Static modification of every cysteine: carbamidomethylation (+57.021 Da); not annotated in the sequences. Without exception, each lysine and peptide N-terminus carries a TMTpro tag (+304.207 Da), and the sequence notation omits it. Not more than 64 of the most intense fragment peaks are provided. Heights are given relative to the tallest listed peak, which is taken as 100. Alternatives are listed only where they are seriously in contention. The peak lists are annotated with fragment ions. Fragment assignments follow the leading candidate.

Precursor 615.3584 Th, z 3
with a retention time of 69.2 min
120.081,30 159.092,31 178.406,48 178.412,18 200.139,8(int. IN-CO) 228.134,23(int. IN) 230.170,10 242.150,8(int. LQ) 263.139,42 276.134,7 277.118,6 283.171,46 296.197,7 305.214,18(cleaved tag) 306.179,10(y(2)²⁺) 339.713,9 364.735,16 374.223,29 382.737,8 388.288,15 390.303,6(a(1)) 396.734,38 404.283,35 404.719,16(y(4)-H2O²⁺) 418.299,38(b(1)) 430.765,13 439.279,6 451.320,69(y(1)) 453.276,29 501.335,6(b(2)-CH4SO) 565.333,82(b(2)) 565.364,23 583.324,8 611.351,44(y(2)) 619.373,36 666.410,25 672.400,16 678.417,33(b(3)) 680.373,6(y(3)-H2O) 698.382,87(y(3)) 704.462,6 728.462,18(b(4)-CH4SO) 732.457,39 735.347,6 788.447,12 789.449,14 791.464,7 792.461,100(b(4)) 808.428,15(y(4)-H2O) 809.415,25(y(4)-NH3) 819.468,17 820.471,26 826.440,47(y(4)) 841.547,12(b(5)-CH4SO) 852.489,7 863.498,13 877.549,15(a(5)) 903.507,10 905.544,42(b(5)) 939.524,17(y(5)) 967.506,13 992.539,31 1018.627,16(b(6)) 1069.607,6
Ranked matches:
1. IM(ox)INILQSCK [very high]
Mods: oxidation on M2 | Calculated mass: 1843.0557 Da | Error: -1.2 ppm | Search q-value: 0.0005 | Protein: FAST kinase domain-containing protein 2, mitochondrial (FASTKD2, Q9NYY8) | Species: Homo sapiens | Observed mass: 1843.053 Da | Residues whose order the peaks leave open: none

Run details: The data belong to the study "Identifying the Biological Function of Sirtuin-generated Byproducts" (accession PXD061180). The sample is from Homo sapiens. The proteins had been digested by trypsin. Instrument: Orbitrap Fusion Lumos (fragmentation by HCD).